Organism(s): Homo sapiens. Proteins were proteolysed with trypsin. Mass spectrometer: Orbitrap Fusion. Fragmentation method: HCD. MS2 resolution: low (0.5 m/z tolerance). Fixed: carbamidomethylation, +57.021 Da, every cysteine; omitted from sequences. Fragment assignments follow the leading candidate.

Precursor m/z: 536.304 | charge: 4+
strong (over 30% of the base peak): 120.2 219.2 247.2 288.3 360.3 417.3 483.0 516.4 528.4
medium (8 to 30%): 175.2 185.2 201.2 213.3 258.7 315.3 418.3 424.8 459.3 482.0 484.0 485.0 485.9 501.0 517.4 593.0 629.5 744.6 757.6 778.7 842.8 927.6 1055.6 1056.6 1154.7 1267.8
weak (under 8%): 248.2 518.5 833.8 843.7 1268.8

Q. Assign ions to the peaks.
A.
y1 +R 175.2
y2 +L 288.3
y3 +E 417.3
y4 +V 516.4
y4(2+) 258.7
y5 +I 629.5
y5(2+) 315.3
y6 +D 744.6
y13(2+) 778.7
y14(2+) +Q 842.8
b2 +FV 247.2
b3 +L 360.3
b4 +V 459.3
b10(2+) 593.0
b13(2+) +LTD 757.6
y14-18(2+) 833.8
b8-18(2+) 485.0
a2 219.2
imm(F) 120.2
y3 13C 418.3
y4 13C 517.4

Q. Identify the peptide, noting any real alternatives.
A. {"FVLVQENRPTLTDIVELR": 0.98}